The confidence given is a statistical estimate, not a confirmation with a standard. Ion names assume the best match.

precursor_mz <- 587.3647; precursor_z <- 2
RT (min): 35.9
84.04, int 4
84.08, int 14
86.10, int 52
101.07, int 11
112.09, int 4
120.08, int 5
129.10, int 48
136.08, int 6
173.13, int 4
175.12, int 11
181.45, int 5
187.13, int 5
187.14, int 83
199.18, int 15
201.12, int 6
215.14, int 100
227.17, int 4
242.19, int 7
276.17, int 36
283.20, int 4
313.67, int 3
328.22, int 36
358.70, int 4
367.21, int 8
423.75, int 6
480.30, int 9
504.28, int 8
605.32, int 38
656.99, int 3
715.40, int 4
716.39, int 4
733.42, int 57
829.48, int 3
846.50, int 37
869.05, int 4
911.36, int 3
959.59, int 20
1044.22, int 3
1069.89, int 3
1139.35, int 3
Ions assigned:
- imm. E-18, 84.04
- imm. K-17, 84.08
- imm. L/I, 86.10
- imm. R-17, 112.09
- int(TV-28), 173.13
- y1, 175.12
- a2, 187.14
- int(LL-28), 199.18
- int(TV), 201.12
- b2, 215.14
- int(LL), 227.17
- int(IK), 242.19
- y2, 276.17
- b3, 328.22
- y6-17^2, 358.70
- y6^2, 367.21
- y7^2, 423.75
- y8^2, 480.30
- y4, 504.28
- y5, 605.32
- y6-18, 715.40
- y6-17, 716.39
- y6, 733.42
- y7-17, 829.48
- y7, 846.50
- y8, 959.59
Proposed sequence: TLLIKTVETR
Probability: 99%
PTMs: none; Precursor error: +1.7 ppm; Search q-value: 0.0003

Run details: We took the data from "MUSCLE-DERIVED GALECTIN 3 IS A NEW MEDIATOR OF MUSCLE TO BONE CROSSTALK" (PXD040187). The sample was obtained from Mus musculus. Enzyme: trypsin. Mass spectrometer: Q Exactive.